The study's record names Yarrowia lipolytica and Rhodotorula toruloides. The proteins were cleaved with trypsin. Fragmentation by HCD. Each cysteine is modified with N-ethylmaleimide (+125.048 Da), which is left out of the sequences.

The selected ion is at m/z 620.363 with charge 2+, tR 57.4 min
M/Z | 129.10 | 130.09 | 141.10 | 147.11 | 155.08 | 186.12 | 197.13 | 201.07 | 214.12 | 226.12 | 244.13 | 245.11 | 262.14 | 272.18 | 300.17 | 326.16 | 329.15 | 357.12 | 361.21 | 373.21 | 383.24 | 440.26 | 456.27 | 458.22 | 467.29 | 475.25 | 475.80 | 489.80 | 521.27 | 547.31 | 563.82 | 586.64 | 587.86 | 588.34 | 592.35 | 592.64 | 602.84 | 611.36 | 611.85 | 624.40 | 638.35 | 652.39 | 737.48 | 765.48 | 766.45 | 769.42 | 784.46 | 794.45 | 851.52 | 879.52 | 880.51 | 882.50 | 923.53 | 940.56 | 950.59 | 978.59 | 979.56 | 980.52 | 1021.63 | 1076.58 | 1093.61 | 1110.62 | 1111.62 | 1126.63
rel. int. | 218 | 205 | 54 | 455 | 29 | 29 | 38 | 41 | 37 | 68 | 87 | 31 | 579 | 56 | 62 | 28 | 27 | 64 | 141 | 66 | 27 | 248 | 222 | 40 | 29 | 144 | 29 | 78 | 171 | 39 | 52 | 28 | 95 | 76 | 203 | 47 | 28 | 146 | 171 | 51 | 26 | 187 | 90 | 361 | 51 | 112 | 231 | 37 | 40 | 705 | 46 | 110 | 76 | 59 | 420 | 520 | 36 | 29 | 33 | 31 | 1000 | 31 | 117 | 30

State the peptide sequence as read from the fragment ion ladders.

Precursor neutral mass is 1238.711 Da (m/z 620.363, charge state 2+).

y series, C-terminal residue first, counted from water plus a proton (19.018):
y1 147.11: +128.09 = K
y2 262.14: +115.03 = D
y3 361.21: +99.07 = V
y4 475.25: +114.04 = N
y? 784.46: +309.21 = a gap of unknown composition
y? 940.56: +156.10 = R
y? 1126.63: +186.07 = W
Last y -> MH+ (whole peptide): 113.09 = L/I

b series, read from the N-terminus, beginning at a proton (1.007):
b2 300.17: +299.16 = a gap that could be L/I + W
b3 456.27: +156.10 = R
b5 652.39: +196.12 = a gap that could be P + V
b6 765.48: +113.09 = L/I
b7 879.52: +114.04 = N
b8 978.59: +99.07 = V
b9 1093.61: +115.02 = D
From the end of the b ladder to the whole peptide (MH+, less water): 128.10 = K

The steps fix LWR{196.12}LNVDK, where a mass stands for residues that they leave open. Read L as L or I.

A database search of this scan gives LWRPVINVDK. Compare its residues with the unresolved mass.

- PV: calculated 196.121, observed 196.12
The whole peptide comes to 1238.714 Da, against 1238.711 measured.

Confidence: 99%
Peak labels: [(129.10, "y1-H2O"), (130.09, "y1-NH3"), (147.11, "y1"), (186.12, "internal NV-CO"), (197.13, "internal PV"), (214.12, "internal NV"), (244.13, "y2-H2O"), (245.11, "y2-NH3"), (262.14, "y2"), (272.18, "a2"), (300.17, "b2"), (329.15, "internal NVD"), (361.21, "y3"), (383.24, "b6^2+"), (440.26, "b7^2+"), (456.27, "b3"), (458.22, "y4-NH3"), (475.25, "y4"), (489.80, "b8^2+"), (547.31, "b9^2+"), (563.82, "y9^2+"), (611.36, "precursor-H2O^2+"), (611.85, "precursor-NH3^2+"), (624.40, "a5"), (638.35, "internal PVINVD"), (652.39, "b5"), (737.48, "a6"), (765.48, "b6"), (784.46, "y7"), (851.52, "a7"), (879.52, "b7"), (923.53, "y8-NH3"), (940.56, "y8"), (950.59, "a8"), (978.59, "b8"), (1076.58, "b9-NH3"), (1093.61, "b9"), (1126.63, "y9")]